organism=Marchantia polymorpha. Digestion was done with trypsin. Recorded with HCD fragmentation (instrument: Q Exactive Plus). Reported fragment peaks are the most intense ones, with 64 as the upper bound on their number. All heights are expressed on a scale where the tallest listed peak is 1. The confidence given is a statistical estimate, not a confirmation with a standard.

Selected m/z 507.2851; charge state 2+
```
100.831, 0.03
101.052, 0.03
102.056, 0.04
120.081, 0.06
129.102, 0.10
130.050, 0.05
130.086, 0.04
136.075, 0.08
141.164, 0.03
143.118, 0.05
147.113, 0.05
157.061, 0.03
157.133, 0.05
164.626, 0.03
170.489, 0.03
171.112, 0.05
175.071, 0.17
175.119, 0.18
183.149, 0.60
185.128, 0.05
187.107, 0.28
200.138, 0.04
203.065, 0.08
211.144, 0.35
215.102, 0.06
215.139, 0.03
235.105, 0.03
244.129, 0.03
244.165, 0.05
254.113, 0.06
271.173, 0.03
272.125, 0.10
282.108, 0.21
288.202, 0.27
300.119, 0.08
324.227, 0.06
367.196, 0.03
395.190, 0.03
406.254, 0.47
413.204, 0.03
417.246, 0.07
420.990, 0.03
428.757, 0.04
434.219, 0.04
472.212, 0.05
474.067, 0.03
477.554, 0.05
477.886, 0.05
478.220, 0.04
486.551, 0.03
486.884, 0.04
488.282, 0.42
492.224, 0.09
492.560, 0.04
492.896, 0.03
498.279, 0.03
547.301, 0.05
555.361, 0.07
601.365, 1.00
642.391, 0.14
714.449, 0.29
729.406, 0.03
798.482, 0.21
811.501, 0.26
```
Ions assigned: imm E = 102.056 | int. IA-CO = 157.133 | a2 = 175.071 | y1 = 175.119 | int. PI-CO = 183.149 | int. IA = 185.128 | b2 = 203.065 | int. PI = 211.144 | y2-NH3 = 271.173 | a3 = 272.125 | b3-H2O = 282.108 | y2 = 288.202 | b3 = 300.119 | int. PII = 324.227 | b4-H2O = 395.190 | y7++ = 406.254 | b4 = 413.204 | y3 = 417.246 | y4 = 488.282 | precursor-H2O++ = 498.279 | y5 = 601.365 | y6 = 714.449 | y7 = 811.501
Proposed peptides:
1. DSPIIAEIR	0.99
Molecular formula: C44H76N12O15
Calculated monoisotopic mass: 1012.5553 Da
Matched intensity: 68%
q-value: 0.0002
Observed mass: 1012.556 Da
Residues whose order the peaks leave open: D1-S2